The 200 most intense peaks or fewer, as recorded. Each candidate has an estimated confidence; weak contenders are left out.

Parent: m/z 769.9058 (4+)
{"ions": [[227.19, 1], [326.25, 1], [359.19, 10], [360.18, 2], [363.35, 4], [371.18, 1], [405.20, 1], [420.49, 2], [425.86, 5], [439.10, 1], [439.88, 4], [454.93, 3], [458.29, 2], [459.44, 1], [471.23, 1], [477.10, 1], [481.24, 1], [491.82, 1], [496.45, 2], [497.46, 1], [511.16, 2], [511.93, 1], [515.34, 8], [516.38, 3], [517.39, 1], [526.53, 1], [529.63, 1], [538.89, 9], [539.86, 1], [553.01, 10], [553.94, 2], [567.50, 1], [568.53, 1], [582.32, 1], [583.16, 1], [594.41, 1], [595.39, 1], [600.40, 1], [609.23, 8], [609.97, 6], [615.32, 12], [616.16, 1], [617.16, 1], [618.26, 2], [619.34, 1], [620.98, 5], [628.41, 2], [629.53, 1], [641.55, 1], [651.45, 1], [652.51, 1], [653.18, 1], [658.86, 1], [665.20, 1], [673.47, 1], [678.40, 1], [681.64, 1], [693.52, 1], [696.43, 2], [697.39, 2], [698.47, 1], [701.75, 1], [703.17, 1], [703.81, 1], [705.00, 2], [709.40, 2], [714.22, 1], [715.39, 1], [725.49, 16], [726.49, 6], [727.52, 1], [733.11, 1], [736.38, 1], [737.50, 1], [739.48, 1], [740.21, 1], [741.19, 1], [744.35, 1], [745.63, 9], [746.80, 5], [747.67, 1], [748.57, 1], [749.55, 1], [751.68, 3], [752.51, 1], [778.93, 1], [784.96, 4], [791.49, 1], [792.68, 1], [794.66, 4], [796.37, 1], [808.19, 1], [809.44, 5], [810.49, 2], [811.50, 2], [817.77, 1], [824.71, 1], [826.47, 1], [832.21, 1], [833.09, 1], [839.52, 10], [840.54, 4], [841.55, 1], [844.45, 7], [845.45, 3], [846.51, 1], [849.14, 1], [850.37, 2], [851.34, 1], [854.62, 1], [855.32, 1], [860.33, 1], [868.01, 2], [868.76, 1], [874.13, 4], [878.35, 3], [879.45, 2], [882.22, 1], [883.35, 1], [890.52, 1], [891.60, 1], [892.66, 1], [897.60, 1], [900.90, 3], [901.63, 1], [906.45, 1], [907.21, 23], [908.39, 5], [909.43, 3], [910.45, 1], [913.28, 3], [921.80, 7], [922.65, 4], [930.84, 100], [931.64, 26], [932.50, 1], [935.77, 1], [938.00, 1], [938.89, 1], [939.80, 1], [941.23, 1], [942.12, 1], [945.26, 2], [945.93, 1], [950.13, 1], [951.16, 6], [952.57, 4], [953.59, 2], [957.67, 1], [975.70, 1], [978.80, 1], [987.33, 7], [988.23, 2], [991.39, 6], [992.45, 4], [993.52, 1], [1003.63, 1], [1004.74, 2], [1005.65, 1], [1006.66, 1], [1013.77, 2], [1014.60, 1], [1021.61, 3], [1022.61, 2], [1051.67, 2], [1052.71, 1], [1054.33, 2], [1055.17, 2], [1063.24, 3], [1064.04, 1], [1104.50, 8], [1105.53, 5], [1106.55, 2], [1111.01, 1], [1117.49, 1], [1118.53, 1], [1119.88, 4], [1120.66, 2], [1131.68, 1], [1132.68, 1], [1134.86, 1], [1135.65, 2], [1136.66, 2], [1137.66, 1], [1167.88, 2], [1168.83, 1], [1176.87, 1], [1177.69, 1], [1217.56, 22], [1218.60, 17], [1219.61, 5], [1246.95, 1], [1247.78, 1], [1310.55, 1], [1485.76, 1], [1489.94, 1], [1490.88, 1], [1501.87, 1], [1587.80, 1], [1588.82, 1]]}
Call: ILPEEDM(+15.99)PYLPDGTPVEIVLNPLGVPSR
Est. probability: 0.98
Runners-up: none found
Precursor mass error: +3.3 ppm | Matched intensity: 45% | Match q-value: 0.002 | Neutral mass: 3075.594 Da | Order taken from the database: I1-M7, P8-Y9, P11-T14, P15-V19, P22-L23, P26-R28
Fragment matches: 930.84 (y18^2); 1217.56 (b10); 1218.60 (b10 isotope); 725.49 (y7); 839.52 (y8); 553.01 (b9^2); 359.19 (y3); 745.63 (y14^2); 609.23 (b10^2); 515.34 (y5); 1104.50 (b9); 987.33 (y19^2); 844.45 (b7); 726.49 (y7 isotope); 1105.53 (b9 isotope); 840.54 (y8 isotope); 363.35 (y7^2); 952.57 (y9); 1063.24 (b19^2); 845.45 (b7 isotope); 516.38 (y5 isotope); 458.29 (y4); 953.59 (y9 isotope); 360.18 (y3 isotope); 459.44 (y4 isotope)

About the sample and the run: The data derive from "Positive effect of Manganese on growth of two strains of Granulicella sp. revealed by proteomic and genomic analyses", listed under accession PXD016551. Taxon: Granulicella sp. Sample details: strain: 5B5; genome: CP046444; material: cells (cytosolic protein extract); time: day 4 of growth; medium: PSYL5 medium. The digest was prepared with trypsin. Measured on LTQ Orbitrap Velos (CID). MS2 resolution: low (0.5 m/z tolerance).